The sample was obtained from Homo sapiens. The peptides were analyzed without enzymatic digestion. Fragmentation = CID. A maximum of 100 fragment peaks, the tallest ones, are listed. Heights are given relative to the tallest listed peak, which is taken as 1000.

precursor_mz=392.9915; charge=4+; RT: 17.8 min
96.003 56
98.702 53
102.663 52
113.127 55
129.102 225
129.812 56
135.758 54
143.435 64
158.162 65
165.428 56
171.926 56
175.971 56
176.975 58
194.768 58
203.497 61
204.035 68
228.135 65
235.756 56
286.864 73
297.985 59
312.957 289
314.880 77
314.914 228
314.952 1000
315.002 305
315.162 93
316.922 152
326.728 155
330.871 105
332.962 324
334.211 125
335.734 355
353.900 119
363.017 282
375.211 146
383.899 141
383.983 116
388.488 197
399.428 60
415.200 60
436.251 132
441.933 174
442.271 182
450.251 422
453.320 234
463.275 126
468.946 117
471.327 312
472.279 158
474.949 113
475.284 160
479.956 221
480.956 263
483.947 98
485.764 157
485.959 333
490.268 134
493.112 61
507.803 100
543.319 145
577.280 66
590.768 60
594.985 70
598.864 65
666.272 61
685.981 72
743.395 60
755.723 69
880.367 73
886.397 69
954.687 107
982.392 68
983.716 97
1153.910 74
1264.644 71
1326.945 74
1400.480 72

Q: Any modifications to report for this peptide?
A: Modifications to report: none.

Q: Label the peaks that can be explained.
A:
ion	m/z
b9^2+	450.251
y6^2+	335.734
y14^3+	485.959
y4	471.327
y4-H2O	453.320
y1-H2O	129.102
precursor-H2O^4+	388.488
b13^3+ M+1	442.271
b13^3+	441.933
b14^3+ M+1	475.284
y9^2+	472.279
b10^2+	485.764
y11^2+	543.319
y9-H2O^2+	463.275
b14^3+	474.949
y10^2+	507.803
b2	228.135
y12-NH3^2+	598.864

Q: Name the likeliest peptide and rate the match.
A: LNKKAASGEAKPKVK
Est. probability: 0.99

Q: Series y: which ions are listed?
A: y4, y6, y9, y10, y11 and y14.

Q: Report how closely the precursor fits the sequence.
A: Taking 392.9925 as the calculated m/z, the error equals -2.6 ppm.

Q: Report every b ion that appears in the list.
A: b2, b9, b10, b13 and b14.

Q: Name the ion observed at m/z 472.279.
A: At m/z 472.279 the ion is y9^2+, which denotes the last 9 residues (SGEAKPKVK), charge 2+.